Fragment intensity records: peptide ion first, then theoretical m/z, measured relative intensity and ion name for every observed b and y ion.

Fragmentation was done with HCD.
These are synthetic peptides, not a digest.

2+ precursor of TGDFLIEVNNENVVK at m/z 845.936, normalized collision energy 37
- 147.1128	7 = y1
- 159.0764	13 = b2
- 246.1812	11 = y2
- 274.1034	100 = b3
- 345.2496	3 = y3
- 421.1718	19 = b4
- 459.2926	16 = y4
- 534.2559	17 = b5
- 588.3351	6 = y5
- 647.3399	2 = b6
- 702.3781	6 = y6
- 816.4210	14 = y7
- 915.4894	12 = y8
- 1044.5320	23 = y9
- 1157.6161	17 = y10
- 1270.7002	5 = y11

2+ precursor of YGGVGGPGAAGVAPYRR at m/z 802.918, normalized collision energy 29
- 175.1190	100 = y1
- 278.1135	50 = b3
- 491.2249	11 = b6
- 557.8094	46 = y11++
- 586.3202	31 = y12++
- 591.3362	15 = y4
- 614.8309	65 = y13++
- 662.3733	15 = y5
- 692.8759	38 = y15++
- 716.3362	11 = b9
- 721.3866	30 = y16++
- 761.4417	11 = y6
- 1014.5003	16 = b13
- 1114.6116	14 = y11
- 1228.6545	22 = y13
- 1430.7175	48 = b16

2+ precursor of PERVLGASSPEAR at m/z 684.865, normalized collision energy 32
- 175.1190	57 = y1
- 227.1026	11 = b2
- 246.1561	70 = y2
- 383.2037	31 = b3
- 472.2514	12 = y4
- 571.8174	100 = y11++
- 646.3155	9 = y6
- 774.3741	37 = y8
- 887.4581	12 = y9
- 897.4789	14 = b9
- 986.5266	39 = y10
- 1123.5742	60 = b11

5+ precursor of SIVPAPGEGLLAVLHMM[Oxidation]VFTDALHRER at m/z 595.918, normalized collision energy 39
- 175.1190	31 = y1
- 201.1234	100 = b2
- 261.1524	21 = y6+++
- 299.1644	4 = y4++
- 300.1918	21 = b3
- 304.1616	5 = y2
- 391.2250	51 = y6++
- 460.2627	4 = y3
- 468.2816	9 = b5
- 499.2623	3 = y8++
- 553.6012	27 = y13+++
- 572.7965	11 = y9++
- 591.2959	11 = y14+++
- 597.3216	4 = y4
- 622.3307	20 = y10++
- 624.3187	10 = y15+++
- 647.9977	15 = y16+++
- 685.6924	6 = y17+++
- 695.8484	8 = y11++
- 723.3871	3 = y18+++
- 761.3687	18 = y12++
- 781.4427	18 = y6
- 804.4156	4 = y21+++
- 808.4199	6 = b9
- 829.8981	14 = y13++
- 886.4402	10 = y14++
- 896.4697	3 = y7
- 935.9744	7 = y15++
- 971.4929	8 = y16++
- 997.5174	5 = y8

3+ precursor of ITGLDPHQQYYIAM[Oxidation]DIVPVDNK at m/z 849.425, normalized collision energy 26
- 147.1128	7 = y1
- 215.1390	15 = b2
- 261.1557	18 = y2
- 272.1605	6 = b3
- 376.1827	7 = y3
- 500.2715	14 = b5
- 523.7630	4 = y9++
- 572.3038	100 = y5
- 658.8171	7 = b11++
- 671.3723	27 = y6
- 715.3591	24 = b12++
- 750.8777	5 = b13++
- 784.4564	7 = y7
- 881.9089	33 = b15++
- 899.4833	24 = y8
- 938.4509	13 = b16++
- 990.5003	5 = b9
- 1024.0013	23 = y17++
- 1046.5187	20 = y9
- 1117.5558	17 = y10
- 1153.5636	7 = b10
- 1166.5675	20 = y20++
- 1217.0914	6 = y21++
- 1230.6399	32 = y11
- 1316.6270	49 = b11
- 1429.7111	31 = b12
- 1500.7482	6 = b13

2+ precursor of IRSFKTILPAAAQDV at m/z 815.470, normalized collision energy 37
- 118.0863	26 = y1
- 233.1132	14 = y2
- 270.1924	10 = b2
- 357.2245	9 = b3
- 361.1718	13 = y3
- 423.7634	5 = b7++
- 504.2929	11 = b4
- 564.3504	13 = b10++
- 599.8690	5 = b11++
- 632.3879	27 = b5
- 671.3359	25 = y7
- 733.4355	20 = b6
- 846.5196	47 = b7
- 959.6036	100 = b8
- 1056.6564	8 = b9
- 1127.6935	24 = b10
- 1198.7307	30 = b11
- 1269.7678	21 = b12

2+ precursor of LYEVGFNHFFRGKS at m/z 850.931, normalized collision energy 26
- 277.1547	18 = b2
- 406.1973	30 = b3
- 594.3358	11 = y5
- 598.8016	13 = y10++
- 648.3358	35 = y11++
- 705.8513	9 = b11++
- 709.3555	7 = b6
- 712.8571	39 = y12++
- 741.4042	16 = y6
- 794.3888	27 = y13++
- 798.4095	100 = b13++
- 878.4631	13 = y7
- 960.4574	8 = b8
- 992.5061	17 = y8
- 1107.5258	7 = b9
- 1139.5745	10 = y9
- 1196.5959	39 = y10
- 1295.6643	14 = y11
- 1424.7069	6 = y12

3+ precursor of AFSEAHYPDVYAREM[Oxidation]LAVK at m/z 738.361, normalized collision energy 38
- 147.1128	100 = y1
- 219.1128	56 = b2
- 246.1812	36 = y2
- 306.1448	26 = b3
- 317.2183	13 = y3
- 430.3024	7 = y4
- 435.1874	13 = b4
- 506.2245	9 = b5
- 643.2834	51 = b6
- 704.3687	19 = y12++
- 706.3804	4 = y6
- 785.9003	11 = y13++
- 806.3468	41 = b7
- 818.8732	7 = b14++
- 854.4298	4 = y14++
- 892.3909	13 = b15++
- 948.9329	4 = b16++
- 1018.4265	9 = b9
- 1117.4949	9 = b10
- 1310.6772	5 = y11
- 1407.7301	24 = y12
- 1570.7933	6 = y13

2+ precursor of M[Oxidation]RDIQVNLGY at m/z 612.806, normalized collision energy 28
- 182.0812	51 = y1
- 239.1026	37 = y2
- 330.6603	17 = b5++
- 352.1867	14 = y3
- 380.1945	16 = b6++
- 419.1707	2 = b3
- 437.2160	45 = b7++
- 466.2296	5 = y4
- 493.7580	49 = b8++
- 522.2687	10 = b9++
- 532.2548	10 = b4
- 565.2980	2 = y5
- 660.3134	55 = b5
- 759.3818	45 = b6
- 873.4247	100 = b7
- 986.5088	41 = b8
- 1043.5303	19 = b9

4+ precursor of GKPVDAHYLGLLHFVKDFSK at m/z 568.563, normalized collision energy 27
- 147.1128	2 = y1
- 186.1237	14 = b2
- 381.2133	3 = y3
- 434.7192	1 = b8++
- 435.7396	2 = y7++
- 497.2718	2 = b5
- 504.2691	2 = y8++
- 549.9717	1 = b15+++
- 568.3090	80 = b6
- 568.6471	9 = y14+++
- 592.3262	7 = y15+++
- 592.6700	6 = b16+++
- 630.6685	3 = y16+++
- 631.0123	3 = b17+++
- 645.8639	4 = y11++
- 663.6913	2 = y17+++
- 696.0422	100 = y18+++
- 701.3855	2 = b13++
- 702.4059	4 = y12++
- 709.0458	2 = b19+++
- 723.4036	3 = y6
- 783.9376	4 = y13++
- 852.4670	4 = y14++
- 870.4720	4 = y7
- 887.9856	2 = y15++
- 945.4991	8 = y16++
- 946.0149	7 = b17++

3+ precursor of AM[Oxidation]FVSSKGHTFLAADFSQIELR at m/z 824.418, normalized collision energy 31
- 175.1190	37 = y1
- 219.0798	100 = b2
- 288.2030	20 = y2
- 366.1482	60 = b3
- 417.2456	15 = y3
- 465.2166	13 = b4
- 530.3297	18 = y4
- 531.7555	22 = b10++
- 605.2897	10 = b11++
- 658.3882	14 = y5
- 697.3503	16 = b13++
- 745.4203	48 = y6
- 892.4887	43 = y7
- 1004.0184	20 = y18++
- 1007.5156	51 = y8
- 1053.5526	14 = y19++
- 1078.5527	60 = y9
- 1127.0868	22 = y20++
- 1149.5898	73 = y10
- 1262.6740	34 = y11
- 1409.7423	14 = y12